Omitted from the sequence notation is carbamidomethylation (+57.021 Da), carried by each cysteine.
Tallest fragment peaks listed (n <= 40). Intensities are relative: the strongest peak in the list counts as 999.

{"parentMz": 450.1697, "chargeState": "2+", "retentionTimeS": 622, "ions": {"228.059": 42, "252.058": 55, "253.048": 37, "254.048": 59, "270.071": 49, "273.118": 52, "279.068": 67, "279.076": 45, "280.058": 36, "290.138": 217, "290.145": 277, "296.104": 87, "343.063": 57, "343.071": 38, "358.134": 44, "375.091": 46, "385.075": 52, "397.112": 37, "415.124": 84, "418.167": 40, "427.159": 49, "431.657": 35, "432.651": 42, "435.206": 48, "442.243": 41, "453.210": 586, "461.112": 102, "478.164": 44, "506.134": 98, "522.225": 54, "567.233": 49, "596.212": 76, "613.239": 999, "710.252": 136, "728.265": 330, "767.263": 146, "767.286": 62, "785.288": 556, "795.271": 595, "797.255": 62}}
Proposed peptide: NGDCYDR 99%
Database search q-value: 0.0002
Source protein: NADH-quinone oxidoreductase subunit D (nuoD, Q9A6X4)
Position in protein: 256-262
Organism: Caulobacter vibrioides
Neutral mass: 898.325 Da
Peak annotations:
613.239  y4
453.210  y3
785.288  y6
728.265  y5
290.145  y2
710.252  y5-H2O
596.212  y4-NH3
273.118  y2-NH3
270.071  b3-NH3

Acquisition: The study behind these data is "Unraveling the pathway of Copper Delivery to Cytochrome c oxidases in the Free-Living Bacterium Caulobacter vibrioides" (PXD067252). The sample originates from Caulobacter vibrioides NA1000. Recorded for this sample: strain: NA1000; material: whole cells. The proteins were cleaved with trypsin. Mass spectrometer: timsTOF Pro.